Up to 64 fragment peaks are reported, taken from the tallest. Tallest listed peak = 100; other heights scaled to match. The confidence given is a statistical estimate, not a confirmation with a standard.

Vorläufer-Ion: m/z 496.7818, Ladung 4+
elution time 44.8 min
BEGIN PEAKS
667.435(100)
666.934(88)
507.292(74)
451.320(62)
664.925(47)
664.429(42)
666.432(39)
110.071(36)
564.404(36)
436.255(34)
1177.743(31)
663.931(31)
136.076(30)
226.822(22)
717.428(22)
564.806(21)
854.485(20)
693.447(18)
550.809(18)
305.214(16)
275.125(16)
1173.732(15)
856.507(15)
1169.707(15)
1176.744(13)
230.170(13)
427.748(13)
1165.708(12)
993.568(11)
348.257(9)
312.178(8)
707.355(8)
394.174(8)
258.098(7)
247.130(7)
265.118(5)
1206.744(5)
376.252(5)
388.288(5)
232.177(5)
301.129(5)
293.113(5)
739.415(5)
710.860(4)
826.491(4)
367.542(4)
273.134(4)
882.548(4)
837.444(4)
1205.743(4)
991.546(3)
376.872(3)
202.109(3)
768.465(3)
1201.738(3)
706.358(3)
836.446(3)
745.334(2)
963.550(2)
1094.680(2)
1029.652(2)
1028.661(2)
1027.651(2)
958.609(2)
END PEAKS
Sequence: (tmtpro)-MAPIHHHYELK(tmtpro), 0.99
Modified residues: a TMTpro tag on the N-terminus and a TMTpro tag on K11 | Molecular formula: C79[13C]14H144N20[15N]4O21S | Theoretical neutral mass: 1983.1010 Da | Error: -1.4 ppm | Cleavages seen: 9 of 10 | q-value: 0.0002
Peak labels: 451.320 = y1, 564.404 = y2, 693.447 = y3, 856.507 = y4, 993.568 = y5, 739.415 = y9++, 436.255 = b1, 507.292 = b2, 717.428 = b4, 854.485 = b5, 427.748 = b5++, 991.546 = b6, 564.806 = b7++, 376.872 = b7+++, 710.860 = b9++, 826.491 = a5, 963.550 = a6, 110.071 = immonium H, 136.076 = immonium Y, 305.214 = whole tag

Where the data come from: Digestion enzyme: trypsin. Instrument of acquisition: Orbitrap Fusion Lumos.